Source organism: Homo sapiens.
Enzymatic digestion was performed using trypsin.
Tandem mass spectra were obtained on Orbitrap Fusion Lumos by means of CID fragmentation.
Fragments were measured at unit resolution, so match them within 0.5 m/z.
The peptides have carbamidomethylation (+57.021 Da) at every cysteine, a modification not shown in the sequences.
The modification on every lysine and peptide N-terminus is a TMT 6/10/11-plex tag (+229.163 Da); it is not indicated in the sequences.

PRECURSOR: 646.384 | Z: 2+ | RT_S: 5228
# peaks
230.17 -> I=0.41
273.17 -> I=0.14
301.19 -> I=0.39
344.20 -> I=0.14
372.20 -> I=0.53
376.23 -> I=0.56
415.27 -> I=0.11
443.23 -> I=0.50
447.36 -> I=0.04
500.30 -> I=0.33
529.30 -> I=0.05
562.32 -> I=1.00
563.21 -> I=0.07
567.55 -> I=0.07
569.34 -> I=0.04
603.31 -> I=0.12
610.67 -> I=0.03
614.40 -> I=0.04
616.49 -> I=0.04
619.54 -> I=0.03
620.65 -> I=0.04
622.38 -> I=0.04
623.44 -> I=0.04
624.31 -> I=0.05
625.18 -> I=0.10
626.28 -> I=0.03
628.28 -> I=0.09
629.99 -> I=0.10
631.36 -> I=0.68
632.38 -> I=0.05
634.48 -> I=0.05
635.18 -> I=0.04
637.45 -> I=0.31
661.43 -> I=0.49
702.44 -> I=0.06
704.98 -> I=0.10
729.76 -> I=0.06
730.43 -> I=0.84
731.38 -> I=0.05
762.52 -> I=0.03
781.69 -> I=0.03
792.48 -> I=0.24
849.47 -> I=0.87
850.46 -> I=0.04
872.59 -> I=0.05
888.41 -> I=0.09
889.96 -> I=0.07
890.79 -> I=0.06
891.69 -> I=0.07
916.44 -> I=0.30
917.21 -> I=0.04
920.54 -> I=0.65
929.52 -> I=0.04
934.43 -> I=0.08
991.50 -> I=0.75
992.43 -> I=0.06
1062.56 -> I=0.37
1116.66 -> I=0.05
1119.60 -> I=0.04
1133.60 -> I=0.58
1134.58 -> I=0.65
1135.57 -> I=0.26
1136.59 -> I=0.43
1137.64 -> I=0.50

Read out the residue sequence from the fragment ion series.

Precursor m/z 646.384 at 2+ works out to 1290.753 Da neutral mass.

y series, read from the C-terminus, starting from water plus a proton (19.018):
y1 376.23: +357.21 = K(+229.16)
y2 562.32: +186.09 = W
y3 661.43: +99.11 = V
y4 792.48: +131.05 = M
y5 849.47: +56.99 = G
y6 920.54: +71.07 = A
y7 991.50: +70.96 = A
From the end of the y ladder to the whole peptide (MH+): 300.26 = A with the terminal +229.16

b series, reading in from the N-terminus, initial value a proton (1.007):
b1 301.19: +300.18 = A with the terminal +229.16
b2 372.20: +71.01 = A
b3 443.23: +71.03 = A
b4 500.30: +57.07 = G
b5 631.36: +131.06 = M
b6 730.43: +99.07 = V
b7 916.44: +186.01 = W
Interval from the last b ion to the full peptide (MH+ less H2O): 357.31 = K(+229.16)

AAAGMVWK, calculated mass 1290.752 Da, is the peptide that was matched.

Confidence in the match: firm
Fragment assignments:
y2+ 562.32
y5+ 849.47
b6+ 730.43
y7+ 991.50
b5+ 631.36
y6+ 920.54
y1+ 376.23
b2+ 372.20
b3+ 443.23
y3+ 661.43
b1+ 301.19
b4+ 500.30
precursor-H2O++ 637.45
b7+ 916.44
y4+ 792.48
a1+ 273.17
a2+ 344.20
a5+ 603.31
a3+ 415.27
a7+ 888.41
y2+ 13C 563.21
a6+ 702.44
y7+ 13C 992.43
b6+ 13C 731.38
b5+ 13C 632.38
y5+ 13C 850.46